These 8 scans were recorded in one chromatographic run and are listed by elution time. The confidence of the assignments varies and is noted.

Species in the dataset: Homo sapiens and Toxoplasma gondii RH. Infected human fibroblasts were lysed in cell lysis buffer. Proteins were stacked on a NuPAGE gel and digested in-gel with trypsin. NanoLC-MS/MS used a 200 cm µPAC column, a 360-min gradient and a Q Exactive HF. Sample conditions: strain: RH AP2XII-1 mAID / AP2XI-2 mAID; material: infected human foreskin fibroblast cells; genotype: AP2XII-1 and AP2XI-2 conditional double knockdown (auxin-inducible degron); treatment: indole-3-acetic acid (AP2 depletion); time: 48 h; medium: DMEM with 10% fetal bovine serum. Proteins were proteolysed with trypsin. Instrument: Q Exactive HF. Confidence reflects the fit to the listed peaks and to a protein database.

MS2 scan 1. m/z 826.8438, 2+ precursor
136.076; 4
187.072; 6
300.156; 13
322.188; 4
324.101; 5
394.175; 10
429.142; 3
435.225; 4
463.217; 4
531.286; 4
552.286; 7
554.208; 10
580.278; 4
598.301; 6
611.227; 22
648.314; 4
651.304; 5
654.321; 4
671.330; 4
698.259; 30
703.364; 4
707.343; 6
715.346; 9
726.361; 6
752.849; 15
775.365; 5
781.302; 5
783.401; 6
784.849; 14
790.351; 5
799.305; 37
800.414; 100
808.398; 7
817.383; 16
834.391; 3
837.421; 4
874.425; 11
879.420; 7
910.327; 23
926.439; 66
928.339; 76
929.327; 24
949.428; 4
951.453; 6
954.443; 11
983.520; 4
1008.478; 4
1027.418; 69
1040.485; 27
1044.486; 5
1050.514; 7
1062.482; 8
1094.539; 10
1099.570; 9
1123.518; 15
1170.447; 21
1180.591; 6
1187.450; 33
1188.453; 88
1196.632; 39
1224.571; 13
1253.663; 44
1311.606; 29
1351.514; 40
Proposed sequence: unknown
Observed mass: 1651.673 Da
Part of the spectrum fits: GELYC(+57.02)VETSGC(+57.02)C(+57.02)SK, 2+, precursor 825.34. Ions: b2 = 187.072 | b3 = 300.156 | y3 = 394.175 | b4 = 463.217 | y4 = 554.208 | y5 = 611.227 | y6 = 698.259 | y7 = 799.305 | y9 = 1027.418 | y10 = 1187.450

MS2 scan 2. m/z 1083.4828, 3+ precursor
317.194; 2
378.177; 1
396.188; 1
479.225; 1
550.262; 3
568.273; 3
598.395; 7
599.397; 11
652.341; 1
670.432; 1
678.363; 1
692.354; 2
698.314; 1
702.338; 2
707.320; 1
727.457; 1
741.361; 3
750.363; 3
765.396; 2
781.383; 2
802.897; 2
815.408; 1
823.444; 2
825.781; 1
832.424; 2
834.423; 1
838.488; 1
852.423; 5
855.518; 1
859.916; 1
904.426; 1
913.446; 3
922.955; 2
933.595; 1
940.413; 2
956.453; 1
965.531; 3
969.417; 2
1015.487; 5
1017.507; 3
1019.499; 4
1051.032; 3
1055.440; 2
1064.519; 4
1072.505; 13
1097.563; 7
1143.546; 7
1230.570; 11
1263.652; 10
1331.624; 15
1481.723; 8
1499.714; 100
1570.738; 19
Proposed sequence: none found
Observed mass: 3247.427 Da

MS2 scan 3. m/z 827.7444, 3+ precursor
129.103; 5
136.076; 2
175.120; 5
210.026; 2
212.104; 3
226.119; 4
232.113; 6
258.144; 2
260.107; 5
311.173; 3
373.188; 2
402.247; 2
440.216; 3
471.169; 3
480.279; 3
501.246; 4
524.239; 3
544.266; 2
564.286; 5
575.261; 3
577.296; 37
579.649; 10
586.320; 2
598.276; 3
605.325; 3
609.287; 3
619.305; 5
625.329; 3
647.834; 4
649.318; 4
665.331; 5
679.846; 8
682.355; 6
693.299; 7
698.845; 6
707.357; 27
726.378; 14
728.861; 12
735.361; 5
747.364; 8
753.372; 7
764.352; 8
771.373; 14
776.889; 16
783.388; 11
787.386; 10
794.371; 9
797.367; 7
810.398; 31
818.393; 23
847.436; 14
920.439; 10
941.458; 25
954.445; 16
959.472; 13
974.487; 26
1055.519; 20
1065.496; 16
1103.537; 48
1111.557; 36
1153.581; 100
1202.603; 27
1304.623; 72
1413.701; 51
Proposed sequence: C(+57.02)VIQVAAYGSKPAAEAATEKEC(+57.02)K [90%]
Precursor error: +3.0 ppm
Backbone bonds with an ion: 8 of 22
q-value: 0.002
Observed mass: 2480.211 Da
Interpreted peaks: y4 = 564.286 | y6 = 794.371 | y9 = 1065.496 | y12 = 1304.623 | y18²⁺ = 941.458 | y21²⁺ = 1111.557 | b2 = 260.107 | b3 = 373.188 | b4 = 501.246 | b19²⁺ = 959.472 | y1-H2O = 129.103 | y9-H2O²⁺ = 524.239 | a2 = 232.113 | int. PAAEA = 440.216 | immonium Y = 136.076

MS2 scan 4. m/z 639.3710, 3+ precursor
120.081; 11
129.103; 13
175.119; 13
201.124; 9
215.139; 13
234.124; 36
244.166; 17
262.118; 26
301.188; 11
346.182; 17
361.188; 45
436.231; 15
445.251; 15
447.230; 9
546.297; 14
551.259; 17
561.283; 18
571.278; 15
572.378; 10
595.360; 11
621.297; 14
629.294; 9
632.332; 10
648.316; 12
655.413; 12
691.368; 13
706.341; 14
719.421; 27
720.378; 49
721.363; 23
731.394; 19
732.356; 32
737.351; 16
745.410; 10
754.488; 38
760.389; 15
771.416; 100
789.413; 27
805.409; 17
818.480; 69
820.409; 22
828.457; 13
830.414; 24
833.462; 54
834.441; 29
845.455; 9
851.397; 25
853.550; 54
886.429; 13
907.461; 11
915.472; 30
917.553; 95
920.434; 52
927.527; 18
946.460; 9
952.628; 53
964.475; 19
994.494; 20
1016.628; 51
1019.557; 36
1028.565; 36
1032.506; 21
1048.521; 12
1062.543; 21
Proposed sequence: no peptide assigned
Observed mass: 1915.091 Da

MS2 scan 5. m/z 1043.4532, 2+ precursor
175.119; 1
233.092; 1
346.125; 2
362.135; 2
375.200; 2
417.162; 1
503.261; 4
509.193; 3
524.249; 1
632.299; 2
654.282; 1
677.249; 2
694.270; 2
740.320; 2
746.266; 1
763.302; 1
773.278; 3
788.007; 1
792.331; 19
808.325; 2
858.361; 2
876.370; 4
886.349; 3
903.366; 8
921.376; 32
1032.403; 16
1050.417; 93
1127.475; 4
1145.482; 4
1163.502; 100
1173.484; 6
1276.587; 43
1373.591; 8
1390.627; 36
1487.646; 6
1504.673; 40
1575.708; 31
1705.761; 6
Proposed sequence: no confident match
Observed mass: 2084.892 Da

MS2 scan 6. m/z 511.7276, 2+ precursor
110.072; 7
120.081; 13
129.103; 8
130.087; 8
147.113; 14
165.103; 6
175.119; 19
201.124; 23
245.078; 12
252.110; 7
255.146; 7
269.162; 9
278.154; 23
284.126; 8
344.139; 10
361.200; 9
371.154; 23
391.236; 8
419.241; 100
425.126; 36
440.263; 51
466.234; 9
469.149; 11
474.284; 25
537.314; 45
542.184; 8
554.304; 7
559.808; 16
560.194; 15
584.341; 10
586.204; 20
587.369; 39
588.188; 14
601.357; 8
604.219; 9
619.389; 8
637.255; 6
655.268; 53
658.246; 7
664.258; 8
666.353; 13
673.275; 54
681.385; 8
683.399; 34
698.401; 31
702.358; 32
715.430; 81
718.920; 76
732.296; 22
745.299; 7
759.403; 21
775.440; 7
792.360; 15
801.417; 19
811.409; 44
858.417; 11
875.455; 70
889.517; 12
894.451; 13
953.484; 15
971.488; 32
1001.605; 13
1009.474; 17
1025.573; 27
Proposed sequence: not identified
Observed mass: 1021.441 Da

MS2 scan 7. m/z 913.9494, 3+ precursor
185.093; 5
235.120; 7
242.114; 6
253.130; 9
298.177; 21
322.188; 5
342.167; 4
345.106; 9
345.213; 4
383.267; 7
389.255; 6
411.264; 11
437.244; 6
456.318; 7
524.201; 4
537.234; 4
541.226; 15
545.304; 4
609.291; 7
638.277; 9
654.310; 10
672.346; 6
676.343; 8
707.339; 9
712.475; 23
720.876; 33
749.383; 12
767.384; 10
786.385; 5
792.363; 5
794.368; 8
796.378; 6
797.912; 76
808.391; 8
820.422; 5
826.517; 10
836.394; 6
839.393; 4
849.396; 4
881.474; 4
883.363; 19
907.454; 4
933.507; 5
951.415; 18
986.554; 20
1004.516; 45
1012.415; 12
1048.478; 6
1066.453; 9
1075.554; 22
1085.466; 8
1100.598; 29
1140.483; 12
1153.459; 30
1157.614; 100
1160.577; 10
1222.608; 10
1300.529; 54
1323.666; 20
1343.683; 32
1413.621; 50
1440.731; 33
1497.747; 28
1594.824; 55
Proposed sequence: no peptide assigned
Observed mass: 2738.826 Da

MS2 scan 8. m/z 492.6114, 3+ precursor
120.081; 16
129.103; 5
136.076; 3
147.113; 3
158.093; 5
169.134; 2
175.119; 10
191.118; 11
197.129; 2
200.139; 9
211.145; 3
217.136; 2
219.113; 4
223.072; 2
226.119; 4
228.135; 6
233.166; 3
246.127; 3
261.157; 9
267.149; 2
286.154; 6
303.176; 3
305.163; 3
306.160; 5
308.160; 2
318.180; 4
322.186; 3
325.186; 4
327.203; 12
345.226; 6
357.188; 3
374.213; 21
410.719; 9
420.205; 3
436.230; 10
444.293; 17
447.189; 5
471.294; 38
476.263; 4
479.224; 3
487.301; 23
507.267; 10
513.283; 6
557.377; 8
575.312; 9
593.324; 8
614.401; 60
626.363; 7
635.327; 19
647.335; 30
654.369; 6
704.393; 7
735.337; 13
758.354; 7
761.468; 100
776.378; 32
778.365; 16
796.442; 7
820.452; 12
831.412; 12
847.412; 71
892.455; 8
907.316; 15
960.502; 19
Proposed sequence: no confident match
Observed mass: 1474.812 Da